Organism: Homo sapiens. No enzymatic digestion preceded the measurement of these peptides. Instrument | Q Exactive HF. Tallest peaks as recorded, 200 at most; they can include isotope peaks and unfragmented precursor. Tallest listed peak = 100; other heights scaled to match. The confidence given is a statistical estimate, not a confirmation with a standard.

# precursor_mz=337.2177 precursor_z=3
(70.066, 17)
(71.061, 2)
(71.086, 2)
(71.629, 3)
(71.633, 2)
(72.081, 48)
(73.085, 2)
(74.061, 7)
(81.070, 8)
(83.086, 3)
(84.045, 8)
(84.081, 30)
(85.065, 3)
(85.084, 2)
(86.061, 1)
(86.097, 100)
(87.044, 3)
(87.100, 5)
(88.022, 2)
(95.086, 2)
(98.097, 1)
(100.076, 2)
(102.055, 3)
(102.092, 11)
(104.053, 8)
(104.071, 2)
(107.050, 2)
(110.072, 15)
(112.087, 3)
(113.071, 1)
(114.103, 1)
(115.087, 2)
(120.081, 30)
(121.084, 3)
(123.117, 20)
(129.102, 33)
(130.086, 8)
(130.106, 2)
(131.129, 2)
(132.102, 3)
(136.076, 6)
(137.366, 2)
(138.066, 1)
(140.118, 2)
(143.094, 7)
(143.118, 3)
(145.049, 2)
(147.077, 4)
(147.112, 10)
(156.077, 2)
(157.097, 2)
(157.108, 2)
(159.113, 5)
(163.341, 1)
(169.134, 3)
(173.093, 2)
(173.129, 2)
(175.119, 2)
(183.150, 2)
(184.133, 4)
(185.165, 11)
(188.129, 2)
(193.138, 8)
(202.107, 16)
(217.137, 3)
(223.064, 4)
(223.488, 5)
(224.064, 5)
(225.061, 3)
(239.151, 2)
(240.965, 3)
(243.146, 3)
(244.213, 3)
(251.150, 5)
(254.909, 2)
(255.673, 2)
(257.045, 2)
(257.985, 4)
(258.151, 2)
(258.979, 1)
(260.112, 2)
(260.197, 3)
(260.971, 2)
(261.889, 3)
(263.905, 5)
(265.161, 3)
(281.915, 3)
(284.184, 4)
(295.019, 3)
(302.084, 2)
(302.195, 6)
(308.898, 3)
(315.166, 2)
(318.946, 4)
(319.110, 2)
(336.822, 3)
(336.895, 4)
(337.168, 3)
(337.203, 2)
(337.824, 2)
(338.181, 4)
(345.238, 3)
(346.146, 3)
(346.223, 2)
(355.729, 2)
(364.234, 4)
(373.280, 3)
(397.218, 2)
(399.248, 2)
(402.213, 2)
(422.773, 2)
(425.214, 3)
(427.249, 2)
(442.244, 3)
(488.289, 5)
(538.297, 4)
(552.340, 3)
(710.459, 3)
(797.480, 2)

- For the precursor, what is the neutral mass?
  Evaluating 3 × (m/z − 1.00728) gives 1008.631 Da.

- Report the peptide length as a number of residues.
  It contains 9 residues.

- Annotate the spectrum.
  immonium L/I = 86.097 | immonium V = 72.081 | y1-18 = 129.102 | immonium K-17 = 84.081 | immonium H = 110.072 | a2 = 185.165 | y1 = 147.112 | y1-17 = 130.086 | y1^2 = 74.061 | immonium L/I M+1 = 87.100 | int(SLH) = 338.181 | int(LHL) = 364.234 | int(SSLH) = 425.214 | y3 = 373.280 | y6 = 710.459 | y2 = 260.197 | y7 = 797.480 | immonium K-17 M+1 = 85.084 | y4^2 = 255.673 | y6^2 = 355.729 | y1-18 M+1 = 130.106 | immonium V M+1 = 73.085 | y7^2 = 399.248

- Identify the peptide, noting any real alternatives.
  1. LVSSLHLLK (almost certain, 98%)